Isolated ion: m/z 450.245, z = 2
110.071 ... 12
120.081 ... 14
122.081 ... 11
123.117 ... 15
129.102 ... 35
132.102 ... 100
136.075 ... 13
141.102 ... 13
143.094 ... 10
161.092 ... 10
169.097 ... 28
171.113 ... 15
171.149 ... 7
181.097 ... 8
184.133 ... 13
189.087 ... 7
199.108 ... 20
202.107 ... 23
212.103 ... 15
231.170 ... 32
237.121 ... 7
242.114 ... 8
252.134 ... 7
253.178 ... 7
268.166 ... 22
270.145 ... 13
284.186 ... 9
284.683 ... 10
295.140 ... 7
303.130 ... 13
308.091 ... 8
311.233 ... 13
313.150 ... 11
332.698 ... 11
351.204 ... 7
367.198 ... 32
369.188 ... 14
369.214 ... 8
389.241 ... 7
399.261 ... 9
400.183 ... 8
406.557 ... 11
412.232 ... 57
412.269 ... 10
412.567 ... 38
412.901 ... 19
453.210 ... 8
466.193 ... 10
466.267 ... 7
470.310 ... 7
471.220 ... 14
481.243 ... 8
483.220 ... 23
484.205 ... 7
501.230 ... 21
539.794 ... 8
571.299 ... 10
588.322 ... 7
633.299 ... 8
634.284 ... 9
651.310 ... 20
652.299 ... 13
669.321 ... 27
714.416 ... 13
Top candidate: TSNPTPAVL
Estimated probability: 0.90
Next best: KEENPAVL (0.10)
Different peptides fit this precursor.
Calculated monoisotopic mass: 898.4760 Da | Species: Homo sapiens | Stretches of unproven order: T1-S2, P6-A7
What each peak is for the leading candidate:
* 132.102 = y1+
* 231.170 = y2+
* 399.261 = y4+
* 189.087 = b2+
* 303.130 = b3+
* 400.183 = b4+
* 501.230 = b5+
* 669.321 = b7+
* 483.220 = b5-H2O+
* 484.205 = b5-NH3+
* 651.310 = b7-H2O+
* 652.299 = b7-NH3+
* 161.092 = a2+
* 252.134 = internal TPA-H2O
* 268.166 = internal PAV
* 270.145 = internal TPA
* 295.140 = internal NPT-H2O
* 313.150 = internal NPT
* 367.198 = internal PTPA
* 369.214 = internal TPAV
* 466.267 = internal PTPAV

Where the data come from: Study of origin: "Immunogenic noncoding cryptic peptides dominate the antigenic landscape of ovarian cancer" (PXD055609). The sample derives from Homo sapiens. Experimental condition: clinical group: metastatic ovarian cancer; extract: HLA class I immunopeptidome. No enzymatic digestion preceded the measurement of these peptides. These are HCD spectra acquired on Orbitrap Eclipse.